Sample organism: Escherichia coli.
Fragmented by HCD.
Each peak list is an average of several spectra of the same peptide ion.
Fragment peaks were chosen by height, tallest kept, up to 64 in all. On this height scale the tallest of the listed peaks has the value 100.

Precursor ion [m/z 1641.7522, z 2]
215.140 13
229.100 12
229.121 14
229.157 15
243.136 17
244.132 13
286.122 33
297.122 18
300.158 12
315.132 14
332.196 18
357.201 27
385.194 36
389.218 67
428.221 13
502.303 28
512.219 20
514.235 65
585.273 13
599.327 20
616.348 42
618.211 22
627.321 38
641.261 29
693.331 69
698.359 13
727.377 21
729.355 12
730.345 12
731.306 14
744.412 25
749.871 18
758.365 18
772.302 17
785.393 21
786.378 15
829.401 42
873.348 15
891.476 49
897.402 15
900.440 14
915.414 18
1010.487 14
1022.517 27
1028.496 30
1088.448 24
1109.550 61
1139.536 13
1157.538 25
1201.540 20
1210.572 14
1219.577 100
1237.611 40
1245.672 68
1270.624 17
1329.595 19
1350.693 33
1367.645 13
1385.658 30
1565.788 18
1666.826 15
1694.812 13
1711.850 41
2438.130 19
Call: PMGVEIMAPPGMEEM(+15.99)TSQLQSMFQNLGGQK (prob. 0.65); else PMGVEIMAPPGM(+15.99)EEMTSQLQSMFQNLGGQK (prob. 0.35)
Positional isomers that this scan does not fully resolve.
Protein: ATP-dependent protease ATPase subunit HslU (hslU, P0A6H5)
Position in protein: 181-210
Interpreted peaks for the leading candidate: y3 332.196 | y4 389.218 | y5 502.303 | y6 616.348 | y7 744.412 | y8 891.476 | y9 1022.517 | y10 1109.550 | y11 1237.611 | y12 1350.693 | y14 1565.788 | y15 1666.826 | b2 229.100 | b3 286.122 | b4 385.194 | b5 514.235 | b6 627.321 | b7 758.365 | b8 829.401 | y7-NH3 727.377 | a4 357.201 | a6 599.327 | int(EI-CO) 215.140 | int(VE) 229.121 | int(EI) 243.136 | int(PPGME) 512.219 | int(PPGMEE) 641.261